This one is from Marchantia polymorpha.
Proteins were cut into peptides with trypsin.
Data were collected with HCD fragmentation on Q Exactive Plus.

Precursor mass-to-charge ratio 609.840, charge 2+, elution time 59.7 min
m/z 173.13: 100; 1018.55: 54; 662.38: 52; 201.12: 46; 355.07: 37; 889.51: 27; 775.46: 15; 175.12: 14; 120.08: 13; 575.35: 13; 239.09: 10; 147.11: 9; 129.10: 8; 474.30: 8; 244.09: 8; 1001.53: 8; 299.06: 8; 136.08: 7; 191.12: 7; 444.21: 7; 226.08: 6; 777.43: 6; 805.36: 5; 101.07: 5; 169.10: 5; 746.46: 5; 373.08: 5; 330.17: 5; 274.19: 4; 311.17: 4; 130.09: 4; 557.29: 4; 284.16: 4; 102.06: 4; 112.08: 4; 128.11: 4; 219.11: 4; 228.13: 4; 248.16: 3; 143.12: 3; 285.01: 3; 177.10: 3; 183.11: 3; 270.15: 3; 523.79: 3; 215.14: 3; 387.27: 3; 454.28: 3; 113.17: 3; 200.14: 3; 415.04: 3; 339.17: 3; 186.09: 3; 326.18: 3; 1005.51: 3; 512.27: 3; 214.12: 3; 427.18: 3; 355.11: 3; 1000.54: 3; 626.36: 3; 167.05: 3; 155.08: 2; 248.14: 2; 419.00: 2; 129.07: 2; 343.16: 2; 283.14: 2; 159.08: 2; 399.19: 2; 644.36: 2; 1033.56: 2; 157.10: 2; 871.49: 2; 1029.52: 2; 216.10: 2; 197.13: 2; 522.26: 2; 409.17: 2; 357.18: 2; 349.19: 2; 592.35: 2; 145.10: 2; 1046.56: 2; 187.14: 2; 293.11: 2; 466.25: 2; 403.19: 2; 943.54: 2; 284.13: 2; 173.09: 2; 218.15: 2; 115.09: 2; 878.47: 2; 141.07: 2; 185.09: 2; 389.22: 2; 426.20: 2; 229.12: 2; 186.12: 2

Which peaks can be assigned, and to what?
| m/z | ion |
|---|---|
| 175.12 | y1 |
| 274.19 | y2 |
| 387.27 | y3 |
| 474.30 | y4 |
| 575.35 | y5 |
| 662.38 | y6 |
| 775.46 | y7 |
| 889.51 | y8 |
| 1018.55 | y9 |
| 201.12 | b2 |
| 330.17 | b3 |
| 444.21 | b4 |
| 557.29 | b5 |
| 871.49 | y8-H2O |
| 1000.54 | y9-H2O |
| 1001.53 | y9-NH3 |
| 183.11 | b2-H2O |
| 426.20 | b4-H2O |
| 427.18 | b4-NH3 |
| 173.13 | a2 |
| 200.14 | int. NL-CO |
| 216.10 | int. EN-CO |
| 226.08 | int. EN-H2O |
| 228.13 | int. NL |
| 229.12 | int. VE |
| 244.09 | int. EN |
| 343.16 | int. VEN |
| 357.18 | int. ENL |
| 102.06 | E immonium |

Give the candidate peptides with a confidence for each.
TVENLSTSLVR [0.99]